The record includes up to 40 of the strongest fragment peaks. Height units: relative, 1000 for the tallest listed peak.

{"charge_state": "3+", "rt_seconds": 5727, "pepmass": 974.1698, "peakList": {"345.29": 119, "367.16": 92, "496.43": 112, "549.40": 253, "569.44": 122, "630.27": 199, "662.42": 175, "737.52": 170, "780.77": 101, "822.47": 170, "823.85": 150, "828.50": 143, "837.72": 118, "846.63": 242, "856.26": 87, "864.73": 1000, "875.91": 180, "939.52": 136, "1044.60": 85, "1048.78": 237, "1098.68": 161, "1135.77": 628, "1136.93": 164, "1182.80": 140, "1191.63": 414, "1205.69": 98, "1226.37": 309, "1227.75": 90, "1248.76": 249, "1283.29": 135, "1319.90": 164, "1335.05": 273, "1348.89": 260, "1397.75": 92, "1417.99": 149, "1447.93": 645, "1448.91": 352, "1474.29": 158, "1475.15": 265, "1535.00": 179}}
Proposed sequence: VADALANAAGHLDDLPGALSALSDLH[+57.0215]AHK
Reliability: 0.20
Other contenders: VADALANAAGHLDDLPGALSALSDLHAH[+57.0215]K (prob. 0.15); anything else (prob. 0.65)
Observed mass: 2919.488 Da
Assignments for the first candidate:
- b11 2+, 496.43
- y4, 549.40
- y5, 662.42
- y14 2+, 737.52
- y7-H2O, 846.63
- y7, 864.73
- y9, 1048.78
- y10, 1135.77
- y10 iso1, 1136.93
- y24 2+, 1226.37
- y11, 1248.76
- y12, 1319.90
- b14, 1335.05
- b15, 1447.93
- b15 iso1, 1448.91

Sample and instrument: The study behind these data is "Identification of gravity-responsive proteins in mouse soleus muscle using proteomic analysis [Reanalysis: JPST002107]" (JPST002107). Source species: Mus musculus. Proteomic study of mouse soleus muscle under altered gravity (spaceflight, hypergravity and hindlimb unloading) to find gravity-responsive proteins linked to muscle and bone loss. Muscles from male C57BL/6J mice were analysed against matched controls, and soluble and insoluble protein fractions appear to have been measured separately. Sample conditions: strain: C57BL/6J; material: soleus muscle; treatment: spaceflight. The proteins underwent trypsin digestion. Instrument used: LTQ Orbitrap Elite. Expect fragment mass errors of up to 0.5 m/z.